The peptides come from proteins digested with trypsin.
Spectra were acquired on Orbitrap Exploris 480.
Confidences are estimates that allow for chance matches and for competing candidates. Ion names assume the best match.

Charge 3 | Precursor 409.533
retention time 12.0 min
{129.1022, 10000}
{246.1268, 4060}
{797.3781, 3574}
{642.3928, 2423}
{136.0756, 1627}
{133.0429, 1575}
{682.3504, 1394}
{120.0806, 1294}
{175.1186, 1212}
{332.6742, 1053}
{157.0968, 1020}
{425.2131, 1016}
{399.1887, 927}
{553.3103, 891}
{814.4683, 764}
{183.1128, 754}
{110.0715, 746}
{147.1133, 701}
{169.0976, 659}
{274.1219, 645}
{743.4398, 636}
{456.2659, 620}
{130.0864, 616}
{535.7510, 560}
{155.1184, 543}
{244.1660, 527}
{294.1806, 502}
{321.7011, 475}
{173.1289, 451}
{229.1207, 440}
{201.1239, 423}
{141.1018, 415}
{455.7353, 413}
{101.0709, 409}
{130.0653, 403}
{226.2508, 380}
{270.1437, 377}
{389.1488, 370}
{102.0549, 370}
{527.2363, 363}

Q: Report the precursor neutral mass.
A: That works out to 1225.577 Da: (m/z − 1.00728) × 3.

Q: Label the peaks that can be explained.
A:
175.12  y1
425.21  y3
553.31  y4
682.35  y5
797.38  y6
399.19  y6++
455.74  y7++
535.75  y8++
157.10  b2
332.67  y5-H2O++
129.10  a2
246.13  internal C[Carbamidomethyl]L-CO
274.12  internal C[Carbamidomethyl]L
389.15  internal C[Carbamidomethyl]LN[Deamidated]
102.05  imm E
133.04  imm C(cam)
136.08  imm Y

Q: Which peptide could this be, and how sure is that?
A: GVC[Carbamidomethyl]LN[Deamidated]EKSYR
Reliability: very high
Close rivals: -

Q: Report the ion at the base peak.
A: m/z 129.1022, ion a2, the first 2 residues (GV), charge 1+, minus CO.

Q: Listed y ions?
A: y1, y3, y4, y5, y6, y7 and y8.